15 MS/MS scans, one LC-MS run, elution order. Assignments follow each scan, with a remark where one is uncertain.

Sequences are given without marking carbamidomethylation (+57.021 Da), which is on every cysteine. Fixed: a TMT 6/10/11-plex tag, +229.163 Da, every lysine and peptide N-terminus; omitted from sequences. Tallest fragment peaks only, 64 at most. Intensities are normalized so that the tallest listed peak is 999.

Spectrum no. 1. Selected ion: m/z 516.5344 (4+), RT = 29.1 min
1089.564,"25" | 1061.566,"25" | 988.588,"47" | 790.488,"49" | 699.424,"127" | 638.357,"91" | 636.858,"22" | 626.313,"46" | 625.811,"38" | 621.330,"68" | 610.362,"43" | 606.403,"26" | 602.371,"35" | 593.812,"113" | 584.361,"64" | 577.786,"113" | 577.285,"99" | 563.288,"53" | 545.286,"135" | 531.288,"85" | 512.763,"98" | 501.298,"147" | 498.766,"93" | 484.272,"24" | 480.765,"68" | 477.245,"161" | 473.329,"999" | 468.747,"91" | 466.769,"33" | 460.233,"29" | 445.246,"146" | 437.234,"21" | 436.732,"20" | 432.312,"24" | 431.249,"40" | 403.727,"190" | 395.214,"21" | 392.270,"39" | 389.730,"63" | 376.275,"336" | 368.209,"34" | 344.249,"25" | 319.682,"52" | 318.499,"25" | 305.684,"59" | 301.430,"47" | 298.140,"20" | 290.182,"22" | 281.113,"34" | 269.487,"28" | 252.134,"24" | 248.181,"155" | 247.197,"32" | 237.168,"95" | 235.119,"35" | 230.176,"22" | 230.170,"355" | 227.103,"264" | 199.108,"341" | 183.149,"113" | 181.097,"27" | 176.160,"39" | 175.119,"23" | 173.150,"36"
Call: RDHPAM[Oxidation]AEPLPEPK isolated at M+1
Probability correct: 99%
Peaks accounted for: {"199.108": "internal-EP-CO", "227.103": "internal-EP", "230.170": "cleaved tag", "235.119": "internal-HP", "237.168": "y2++", "269.487": "b5+++", "298.140": "internal-AEP", "318.499": "b6+++", "319.682": "b3++", "368.209": "b4++", "376.275": "y1", "395.214": "b5-NH3++", "403.727": "b5++", "473.329": "y2", "477.245": "b6++", "484.272": "b2-NH3", "501.298": "b2", "512.763": "b7++", "577.285": "b8++", "577.786": "b8++ isotope", "584.361": "y3-H2O", "602.371": "y3", "610.362": "a3", "621.330": "b3-NH3", "625.811": "b9++", "626.313": "b9++ isotope", "638.357": "b3", "699.424": "y4", "1089.564": "b8-CH4SO"}

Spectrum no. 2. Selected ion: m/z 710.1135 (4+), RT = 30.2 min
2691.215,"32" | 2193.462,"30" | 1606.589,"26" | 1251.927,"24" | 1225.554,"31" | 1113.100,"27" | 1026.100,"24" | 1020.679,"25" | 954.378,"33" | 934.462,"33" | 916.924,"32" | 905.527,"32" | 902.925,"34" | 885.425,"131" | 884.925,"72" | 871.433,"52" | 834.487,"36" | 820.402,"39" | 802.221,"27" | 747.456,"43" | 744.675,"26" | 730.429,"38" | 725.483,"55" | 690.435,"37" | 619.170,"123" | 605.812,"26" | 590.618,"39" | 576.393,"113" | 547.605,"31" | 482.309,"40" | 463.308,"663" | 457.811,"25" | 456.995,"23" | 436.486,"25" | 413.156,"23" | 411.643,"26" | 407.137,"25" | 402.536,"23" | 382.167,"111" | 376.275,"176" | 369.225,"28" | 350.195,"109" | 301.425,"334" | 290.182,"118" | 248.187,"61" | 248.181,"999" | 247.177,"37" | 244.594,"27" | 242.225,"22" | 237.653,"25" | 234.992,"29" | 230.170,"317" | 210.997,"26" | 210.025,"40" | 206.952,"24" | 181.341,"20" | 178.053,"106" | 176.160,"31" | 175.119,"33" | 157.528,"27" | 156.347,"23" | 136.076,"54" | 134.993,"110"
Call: RQAQQDRDEM[Oxidation]AEEVASGNLSK isolated at M+1
Probability correct: 90%
Peaks accounted for: {"230.170": "cleaved tag", "376.275": "y1", "463.308": "y2", "576.393": "y3", "605.812": "b8-NH3++", "690.435": "y4", "730.429": "y5-NH3", "747.456": "y5", "834.487": "y6", "905.527": "y7", "916.924": "b13++"}

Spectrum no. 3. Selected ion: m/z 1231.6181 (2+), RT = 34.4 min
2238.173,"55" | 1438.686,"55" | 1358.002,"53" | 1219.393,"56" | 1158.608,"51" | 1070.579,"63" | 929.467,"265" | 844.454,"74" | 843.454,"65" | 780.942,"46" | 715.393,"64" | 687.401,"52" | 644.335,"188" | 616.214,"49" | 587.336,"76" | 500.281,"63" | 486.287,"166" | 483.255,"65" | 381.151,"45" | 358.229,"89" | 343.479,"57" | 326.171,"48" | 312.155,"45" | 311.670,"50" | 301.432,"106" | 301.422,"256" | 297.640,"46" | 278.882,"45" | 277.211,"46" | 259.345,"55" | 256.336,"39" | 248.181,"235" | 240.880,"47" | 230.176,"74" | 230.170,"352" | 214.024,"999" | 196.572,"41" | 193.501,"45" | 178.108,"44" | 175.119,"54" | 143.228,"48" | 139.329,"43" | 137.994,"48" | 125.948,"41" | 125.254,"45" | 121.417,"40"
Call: QQTQQVQSPVDSATM[Oxidation]SPVER isolated at M+1
Probability correct: 70%
Other candidates: QQTQQVQSP[Oxidation]VDSATMSPVER isolated at M+1 [20%]
The fragments leave the site open.
Peaks accounted for (best match): {"175.119": "y1", "230.170": "cleaved tag", "358.229": "b1", "483.255": "y4-NH3", "486.287": "b2", "500.281": "y4", "587.336": "b3", "687.401": "a4", "715.393": "b4", "843.454": "b5", "844.454": "b5 isotope", "929.467": "y9-CH4SO", "1070.579": "b7"}

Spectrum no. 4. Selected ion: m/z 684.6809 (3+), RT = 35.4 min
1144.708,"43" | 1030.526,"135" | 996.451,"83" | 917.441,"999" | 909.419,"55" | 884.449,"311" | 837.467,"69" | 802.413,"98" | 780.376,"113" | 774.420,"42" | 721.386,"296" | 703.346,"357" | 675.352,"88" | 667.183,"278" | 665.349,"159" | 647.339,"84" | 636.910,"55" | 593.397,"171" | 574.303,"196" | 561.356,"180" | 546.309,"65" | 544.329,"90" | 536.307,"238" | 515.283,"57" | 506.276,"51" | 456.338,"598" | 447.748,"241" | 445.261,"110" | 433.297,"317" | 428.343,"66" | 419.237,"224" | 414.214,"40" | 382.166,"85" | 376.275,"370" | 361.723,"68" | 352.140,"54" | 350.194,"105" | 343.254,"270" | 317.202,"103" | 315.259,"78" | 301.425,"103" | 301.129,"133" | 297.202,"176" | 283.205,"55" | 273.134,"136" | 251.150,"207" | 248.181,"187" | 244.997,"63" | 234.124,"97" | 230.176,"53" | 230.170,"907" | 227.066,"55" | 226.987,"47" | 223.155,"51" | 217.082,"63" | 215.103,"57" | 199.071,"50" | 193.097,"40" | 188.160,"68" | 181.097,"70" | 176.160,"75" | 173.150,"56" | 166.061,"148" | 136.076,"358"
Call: SQEEVDIHYCQGK isolated at M+1
Probability correct: 99%
Peaks accounted for: {"136.076": "immonium Y", "230.170": "cleaved tag", "317.202": "b1", "376.275": "y1", "414.214": "internal-IHY", "433.297": "y2", "445.261": "b2", "544.329": "y3-NH3", "546.309": "a3", "561.356": "y3", "574.303": "b3", "675.352": "a4", "703.346": "b4", "721.386": "y4", "774.420": "a5", "802.413": "b5", "884.449": "y5", "917.441": "b6", "1030.526": "b7"}

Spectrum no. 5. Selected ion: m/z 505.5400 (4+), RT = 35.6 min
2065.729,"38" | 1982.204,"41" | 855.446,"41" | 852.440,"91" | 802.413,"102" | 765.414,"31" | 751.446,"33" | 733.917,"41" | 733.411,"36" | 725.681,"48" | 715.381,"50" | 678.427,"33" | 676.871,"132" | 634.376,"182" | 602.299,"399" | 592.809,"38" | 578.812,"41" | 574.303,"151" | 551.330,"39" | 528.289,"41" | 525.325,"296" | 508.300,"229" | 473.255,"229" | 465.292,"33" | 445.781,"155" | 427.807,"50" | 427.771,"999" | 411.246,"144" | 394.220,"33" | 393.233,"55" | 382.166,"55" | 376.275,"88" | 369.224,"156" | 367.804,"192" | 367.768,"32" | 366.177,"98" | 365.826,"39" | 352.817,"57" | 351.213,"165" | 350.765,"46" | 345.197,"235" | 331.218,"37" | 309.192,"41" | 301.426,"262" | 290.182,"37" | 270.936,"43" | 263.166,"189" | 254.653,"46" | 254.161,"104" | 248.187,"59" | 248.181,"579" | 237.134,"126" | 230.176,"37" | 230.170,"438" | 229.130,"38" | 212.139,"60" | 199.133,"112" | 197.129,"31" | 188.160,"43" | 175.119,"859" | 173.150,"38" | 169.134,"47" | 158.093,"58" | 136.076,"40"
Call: DQELSPREPVLPPRR isolated at M+1
Probability correct: 99%
Peaks accounted for: {"158.093": "y1-NH3", "175.119": "y1", "230.170": "cleaved tag", "254.653": "y4-NH3++", "263.166": "y4++", "331.218": "y2", "345.197": "b1", "351.213": "internal-PPR", "411.246": "y3-NH3", "473.255": "b2", "508.300": "y4-NH3", "525.325": "y4", "528.289": "b7++", "551.330": "y9-H2O++", "574.303": "a3", "592.809": "b8++", "602.299": "b3", "715.381": "b4", "802.413": "b5"}

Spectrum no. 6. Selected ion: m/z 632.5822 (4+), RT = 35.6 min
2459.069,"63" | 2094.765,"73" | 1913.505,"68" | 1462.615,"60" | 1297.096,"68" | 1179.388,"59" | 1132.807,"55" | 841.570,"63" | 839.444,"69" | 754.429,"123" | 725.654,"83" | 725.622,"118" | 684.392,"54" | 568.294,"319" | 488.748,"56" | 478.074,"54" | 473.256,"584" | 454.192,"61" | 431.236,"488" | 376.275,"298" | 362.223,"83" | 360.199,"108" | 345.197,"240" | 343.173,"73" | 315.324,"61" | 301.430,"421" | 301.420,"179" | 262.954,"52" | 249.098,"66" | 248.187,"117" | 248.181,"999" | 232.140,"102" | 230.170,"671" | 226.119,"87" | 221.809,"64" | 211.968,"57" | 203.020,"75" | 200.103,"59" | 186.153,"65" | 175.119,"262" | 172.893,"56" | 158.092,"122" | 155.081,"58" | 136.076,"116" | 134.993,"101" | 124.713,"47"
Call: DQPLAVDRVPGPSN[Deamidated]GPQHAQGR isolated at M+1
Probability correct: 75%
Other candidates: DQPLAVDRVPGPSNGPQ[Deamidated]HAQGR isolated at M+1 [10%]
Peaks accounted for (best match): {"158.092": "y1-NH3", "175.119": "y1", "230.170": "cleaved tag", "232.140": "y2", "343.173": "y3-NH3", "345.197": "b1", "360.199": "y3", "431.236": "y4", "454.192": "internal-PGPSN[Deamidated]", "473.256": "b2", "568.294": "y5", "754.429": "b5"}

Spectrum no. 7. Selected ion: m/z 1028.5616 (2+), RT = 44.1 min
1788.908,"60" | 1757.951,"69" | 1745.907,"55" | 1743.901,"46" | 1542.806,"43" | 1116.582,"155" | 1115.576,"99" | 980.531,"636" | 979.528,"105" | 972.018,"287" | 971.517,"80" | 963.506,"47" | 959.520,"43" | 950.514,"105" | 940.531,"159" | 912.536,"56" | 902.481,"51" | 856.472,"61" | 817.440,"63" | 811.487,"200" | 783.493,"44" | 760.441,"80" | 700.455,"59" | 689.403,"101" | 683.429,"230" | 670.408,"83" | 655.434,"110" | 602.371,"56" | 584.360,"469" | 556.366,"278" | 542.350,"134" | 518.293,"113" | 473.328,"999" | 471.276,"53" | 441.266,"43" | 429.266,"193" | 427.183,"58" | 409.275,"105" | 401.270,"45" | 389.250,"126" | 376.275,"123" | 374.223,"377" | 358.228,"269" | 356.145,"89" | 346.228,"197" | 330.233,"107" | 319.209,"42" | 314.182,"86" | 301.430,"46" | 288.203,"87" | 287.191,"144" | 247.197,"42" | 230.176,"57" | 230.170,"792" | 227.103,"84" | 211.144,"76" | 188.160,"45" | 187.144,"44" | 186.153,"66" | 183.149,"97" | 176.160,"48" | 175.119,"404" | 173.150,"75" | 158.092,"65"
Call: GSPIVQEPEEASEPK isolated at M+1
Probability correct: 99%
Peaks accounted for: {"230.170": "cleaved tag", "287.191": "b1", "346.228": "a2", "356.145": "internal-EPE", "374.223": "b2", "376.275": "y1", "427.183": "internal-PEEA", "471.276": "b3", "473.328": "y2", "556.366": "a4", "584.360": "b4", "602.371": "y3", "655.434": "a5", "683.429": "b5", "689.403": "y4", "760.441": "y5", "783.493": "a6", "811.487": "b6", "912.536": "a7", "940.531": "b7", "1115.576": "y8", "1116.582": "y8 isotope"}

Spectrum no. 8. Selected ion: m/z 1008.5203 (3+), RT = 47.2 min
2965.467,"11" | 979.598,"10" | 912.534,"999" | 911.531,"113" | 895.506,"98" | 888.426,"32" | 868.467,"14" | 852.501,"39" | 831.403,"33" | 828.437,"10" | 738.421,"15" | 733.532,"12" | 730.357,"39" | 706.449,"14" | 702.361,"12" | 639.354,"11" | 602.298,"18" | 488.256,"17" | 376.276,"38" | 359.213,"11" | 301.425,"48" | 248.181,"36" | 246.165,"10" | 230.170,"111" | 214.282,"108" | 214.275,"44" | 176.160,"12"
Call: EENQTGPTTTPSDTQDLDMKK
Probability correct: 90%
Peaks accounted for: {"230.170": "cleaved tag", "359.213": "b1", "376.276": "y1", "488.256": "b2", "602.298": "b3", "702.361": "a4", "730.357": "b4", "733.532": "y2", "831.403": "b5", "868.467": "y11++", "888.426": "b6", "979.598": "y4"}

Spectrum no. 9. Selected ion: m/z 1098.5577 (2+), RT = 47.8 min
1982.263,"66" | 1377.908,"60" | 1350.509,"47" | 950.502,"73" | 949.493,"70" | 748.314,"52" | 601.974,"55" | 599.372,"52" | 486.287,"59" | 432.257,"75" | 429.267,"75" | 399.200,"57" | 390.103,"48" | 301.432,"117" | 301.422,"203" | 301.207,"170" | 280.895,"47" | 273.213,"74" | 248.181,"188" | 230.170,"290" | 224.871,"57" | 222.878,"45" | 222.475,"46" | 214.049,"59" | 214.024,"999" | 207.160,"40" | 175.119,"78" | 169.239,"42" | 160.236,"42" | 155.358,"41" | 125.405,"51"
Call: AQGLSEQTSDTSSLESVAR isolated at M+1
Probability correct: 90%
Peaks accounted for: {"175.119": "y1", "230.170": "cleaved tag", "273.213": "a1", "301.207": "b1", "429.267": "b2", "432.257": "y4", "486.287": "b3", "599.372": "b4", "949.493": "y9", "950.502": "y9 isotope"}

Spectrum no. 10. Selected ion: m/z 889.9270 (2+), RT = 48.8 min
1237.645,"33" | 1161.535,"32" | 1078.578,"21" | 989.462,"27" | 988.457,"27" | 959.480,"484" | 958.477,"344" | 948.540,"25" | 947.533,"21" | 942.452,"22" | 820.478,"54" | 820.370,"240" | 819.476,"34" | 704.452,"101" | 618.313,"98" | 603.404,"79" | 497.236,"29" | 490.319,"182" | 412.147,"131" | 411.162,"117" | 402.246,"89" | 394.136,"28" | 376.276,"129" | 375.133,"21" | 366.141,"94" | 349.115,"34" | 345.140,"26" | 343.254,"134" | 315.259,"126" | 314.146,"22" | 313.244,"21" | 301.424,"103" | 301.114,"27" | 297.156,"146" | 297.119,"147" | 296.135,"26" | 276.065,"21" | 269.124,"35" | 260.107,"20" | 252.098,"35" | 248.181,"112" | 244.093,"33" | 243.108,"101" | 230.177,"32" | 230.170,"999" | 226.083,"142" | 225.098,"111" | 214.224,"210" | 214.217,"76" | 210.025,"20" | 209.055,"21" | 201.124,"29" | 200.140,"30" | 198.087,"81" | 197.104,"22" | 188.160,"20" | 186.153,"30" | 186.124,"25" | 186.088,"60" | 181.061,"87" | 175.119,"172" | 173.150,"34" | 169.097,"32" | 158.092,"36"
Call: ICDSDPAQMENIR isolated at M+1
Probability correct: 99%
Peaks accounted for: {"158.092": "y1-NH3", "175.119": "y1", "230.170": "cleaved tag", "297.156": "internal-PAQ", "315.259": "a1", "343.254": "b1", "375.133": "internal-MEN", "402.246": "y3", "618.313": "b3", "820.370": "b5", "958.477": "y8", "959.480": "y8 isotope", "988.457": "b7", "989.462": "b7 isotope"}

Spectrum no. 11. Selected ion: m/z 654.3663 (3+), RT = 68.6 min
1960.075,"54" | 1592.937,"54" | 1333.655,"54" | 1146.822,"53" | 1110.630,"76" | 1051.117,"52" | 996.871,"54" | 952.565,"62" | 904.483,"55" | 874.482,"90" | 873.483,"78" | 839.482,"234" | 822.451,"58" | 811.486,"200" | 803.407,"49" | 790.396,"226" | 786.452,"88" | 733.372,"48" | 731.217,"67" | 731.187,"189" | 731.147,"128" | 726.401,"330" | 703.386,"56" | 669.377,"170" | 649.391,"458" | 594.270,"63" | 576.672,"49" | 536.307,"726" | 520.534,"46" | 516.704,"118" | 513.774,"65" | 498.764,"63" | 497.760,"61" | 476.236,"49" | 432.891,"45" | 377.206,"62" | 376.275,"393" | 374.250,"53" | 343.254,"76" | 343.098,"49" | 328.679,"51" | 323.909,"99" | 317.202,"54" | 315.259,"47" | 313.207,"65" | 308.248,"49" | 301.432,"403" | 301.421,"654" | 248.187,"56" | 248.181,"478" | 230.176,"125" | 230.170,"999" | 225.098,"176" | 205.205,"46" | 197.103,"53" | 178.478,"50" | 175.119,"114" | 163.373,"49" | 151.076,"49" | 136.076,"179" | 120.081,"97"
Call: M[Oxidation]LQDGILASHLCK isolated at M+1
Probability correct: 99%
Peaks accounted for: {"230.170": "cleaved tag", "376.275": "y1", "377.206": "b1", "536.307": "y2", "649.391": "y3", "669.377": "b4-CH4SO", "726.401": "b5-CH4SO", "733.372": "b4", "786.452": "y4", "790.396": "b5", "839.482": "b6-CH4SO", "873.483": "y5", "874.482": "y5 isotope", "952.565": "b7-CH4SO", "1110.630": "b9-CH4SO", "1960.075": "prec"}

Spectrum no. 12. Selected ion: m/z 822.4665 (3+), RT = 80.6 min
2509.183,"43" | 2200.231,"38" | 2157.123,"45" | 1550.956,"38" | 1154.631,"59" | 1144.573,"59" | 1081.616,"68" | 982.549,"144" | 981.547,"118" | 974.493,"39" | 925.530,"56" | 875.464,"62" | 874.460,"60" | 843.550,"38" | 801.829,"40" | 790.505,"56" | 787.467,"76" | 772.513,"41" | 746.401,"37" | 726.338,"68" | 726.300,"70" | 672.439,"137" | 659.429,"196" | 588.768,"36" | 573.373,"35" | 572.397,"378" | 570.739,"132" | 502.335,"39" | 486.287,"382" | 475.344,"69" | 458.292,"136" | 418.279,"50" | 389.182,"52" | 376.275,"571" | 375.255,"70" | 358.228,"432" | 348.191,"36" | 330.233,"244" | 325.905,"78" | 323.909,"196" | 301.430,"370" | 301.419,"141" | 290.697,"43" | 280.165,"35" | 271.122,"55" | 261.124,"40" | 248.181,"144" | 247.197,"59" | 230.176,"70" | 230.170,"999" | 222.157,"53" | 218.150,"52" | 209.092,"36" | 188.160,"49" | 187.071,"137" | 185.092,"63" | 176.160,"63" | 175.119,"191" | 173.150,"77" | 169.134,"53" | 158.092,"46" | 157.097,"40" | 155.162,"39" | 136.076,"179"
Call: QQPYQMRPSLYALSPVK isolated at M+1
Probability correct: 99%
Peaks accounted for: {"136.076": "immonium Y", "230.170": "cleaved tag", "330.233": "a1", "348.191": "internal-LYA", "358.228": "b1", "376.275": "y1", "389.182": "internal-QPY", "458.292": "a2", "475.344": "y2", "486.287": "b2", "572.397": "y3", "659.429": "y4", "746.401": "b4", "772.513": "y5", "843.550": "y6", "874.460": "b5", "875.464": "b5 isotope", "981.547": "y15-NH3++", "1144.573": "b7-NH3"}

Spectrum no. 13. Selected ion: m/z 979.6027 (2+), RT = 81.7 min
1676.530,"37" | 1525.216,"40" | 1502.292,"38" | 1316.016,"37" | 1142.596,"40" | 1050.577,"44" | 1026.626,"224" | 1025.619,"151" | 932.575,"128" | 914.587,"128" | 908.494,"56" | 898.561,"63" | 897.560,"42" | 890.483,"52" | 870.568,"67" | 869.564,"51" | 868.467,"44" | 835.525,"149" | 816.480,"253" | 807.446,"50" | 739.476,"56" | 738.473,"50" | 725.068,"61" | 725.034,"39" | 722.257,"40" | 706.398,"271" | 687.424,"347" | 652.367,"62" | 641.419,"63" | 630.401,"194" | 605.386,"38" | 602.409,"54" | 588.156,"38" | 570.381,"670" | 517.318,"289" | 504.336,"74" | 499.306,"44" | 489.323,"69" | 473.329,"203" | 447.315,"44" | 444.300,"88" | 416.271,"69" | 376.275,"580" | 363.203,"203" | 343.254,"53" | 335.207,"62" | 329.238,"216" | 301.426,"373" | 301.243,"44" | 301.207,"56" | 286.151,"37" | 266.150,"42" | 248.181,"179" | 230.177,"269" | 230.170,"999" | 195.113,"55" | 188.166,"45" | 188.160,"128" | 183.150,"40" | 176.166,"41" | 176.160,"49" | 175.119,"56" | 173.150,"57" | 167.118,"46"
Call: VSTLGPLQPPPAPPK isolated at M+1
Probability correct: 99%
Peaks accounted for: {"167.118": "internal-PP-CO", "195.113": "internal-PP", "230.170": "cleaved tag", "266.150": "internal-PPA", "301.243": "a1", "329.238": "b1", "363.203": "internal-PPPA", "376.275": "y1", "416.271": "b2", "473.329": "y2", "489.323": "a3", "499.306": "b3-H2O", "517.318": "b3", "570.381": "y3", "602.409": "a4", "630.401": "b4", "641.419": "y4", "687.424": "b5", "738.473": "y5", "739.476": "y5 isotope", "835.525": "y6", "869.564": "a7", "870.568": "a7 isotope", "897.560": "b7", "898.561": "b7 isotope", "932.575": "y7", "1025.619": "b8", "1026.626": "b8 isotope"}

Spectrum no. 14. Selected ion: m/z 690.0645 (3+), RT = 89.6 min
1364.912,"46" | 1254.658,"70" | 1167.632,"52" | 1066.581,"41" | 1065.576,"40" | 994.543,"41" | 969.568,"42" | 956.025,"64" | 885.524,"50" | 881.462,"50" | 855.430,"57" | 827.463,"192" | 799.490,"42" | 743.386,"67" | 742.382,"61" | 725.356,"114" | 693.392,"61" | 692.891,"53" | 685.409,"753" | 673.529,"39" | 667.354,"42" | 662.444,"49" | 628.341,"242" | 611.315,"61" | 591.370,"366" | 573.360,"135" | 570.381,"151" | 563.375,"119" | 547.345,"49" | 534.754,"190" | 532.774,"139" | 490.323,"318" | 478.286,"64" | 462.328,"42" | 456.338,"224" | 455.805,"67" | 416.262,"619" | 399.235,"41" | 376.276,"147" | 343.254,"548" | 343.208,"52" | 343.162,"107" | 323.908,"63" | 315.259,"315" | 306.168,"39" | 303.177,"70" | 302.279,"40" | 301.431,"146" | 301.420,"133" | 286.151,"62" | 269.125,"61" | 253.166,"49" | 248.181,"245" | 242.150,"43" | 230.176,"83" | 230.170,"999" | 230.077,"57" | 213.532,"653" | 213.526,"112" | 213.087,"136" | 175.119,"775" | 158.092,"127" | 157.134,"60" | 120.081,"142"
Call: LLNDISTALRNPN[Deamidated]IQR
Probability correct: 99%
Peaks accounted for: {"158.092": "y1-NH3", "175.119": "y1", "213.087": "internal-PN[Deamidated]", "230.077": "internal-ND", "230.170": "cleaved tag", "242.150": "internal-IQ", "286.151": "y2-NH3", "303.177": "y2", "315.259": "a1", "343.162": "internal-LND", "343.254": "b1", "399.235": "y3-NH3", "416.262": "y3", "456.338": "b2", "570.381": "b3", "611.315": "y5-NH3", "628.341": "y5", "685.409": "b4", "725.356": "y6-NH3", "742.382": "y6", "881.462": "y7-NH3", "885.524": "b6", "994.543": "y8-NH3", "1065.576": "y9-NH3", "1066.581": "y9-NH3 isotope"}

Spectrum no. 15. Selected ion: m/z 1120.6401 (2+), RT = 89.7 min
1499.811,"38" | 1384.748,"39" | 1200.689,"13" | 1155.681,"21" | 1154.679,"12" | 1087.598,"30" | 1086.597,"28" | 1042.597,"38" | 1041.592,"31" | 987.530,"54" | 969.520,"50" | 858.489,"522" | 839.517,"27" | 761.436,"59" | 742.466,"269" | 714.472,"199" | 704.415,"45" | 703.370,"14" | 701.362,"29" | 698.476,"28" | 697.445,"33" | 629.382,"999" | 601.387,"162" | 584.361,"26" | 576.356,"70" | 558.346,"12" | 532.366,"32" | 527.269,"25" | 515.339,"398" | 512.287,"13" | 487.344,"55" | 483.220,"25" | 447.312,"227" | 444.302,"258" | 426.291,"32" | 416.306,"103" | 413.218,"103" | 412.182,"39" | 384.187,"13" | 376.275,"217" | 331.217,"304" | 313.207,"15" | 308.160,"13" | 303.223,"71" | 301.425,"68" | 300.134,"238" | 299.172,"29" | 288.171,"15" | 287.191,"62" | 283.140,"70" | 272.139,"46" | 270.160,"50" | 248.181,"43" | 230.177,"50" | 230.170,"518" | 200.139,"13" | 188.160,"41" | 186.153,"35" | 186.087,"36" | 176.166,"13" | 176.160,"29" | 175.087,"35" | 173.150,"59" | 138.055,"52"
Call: TLANLPW[Oxidation]IVEPGQEAK
Probability correct: 70%
Peaks accounted for: {"186.087": "internal-AN", "230.170": "cleaved tag", "272.139": "internal-PW[Oxidation]-CO", "283.140": "internal-PGQ", "299.172": "internal-LAN", "300.134": "internal-PW[Oxidation]", "303.223": "a1", "331.217": "b1", "376.275": "y1", "412.182": "internal-EPGQ", "413.218": "internal-LPW[Oxidation]", "416.306": "a2", "426.291": "b2-H2O", "444.302": "b2", "447.312": "y2", "483.220": "internal-PGQEA", "487.344": "a3", "512.287": "internal-PW[Oxidation]IV", "515.339": "b3", "558.346": "y3-H2O", "576.356": "y3", "601.387": "a4", "629.382": "b4", "704.415": "y4", "714.472": "a5", "742.466": "b5", "761.436": "y5", "839.517": "b6", "858.489": "y6", "969.520": "y7-H2O", "987.530": "y7", "1041.592": "b7", "1042.597": "b7 isotope", "1086.597": "y8", "1087.598": "y8 isotope", "1154.679": "b8"}

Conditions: The origin of the sample is Mus musculus. The protease here was trypsin. The spectra come from Q Exactive HF, and fragmentation was by HCD.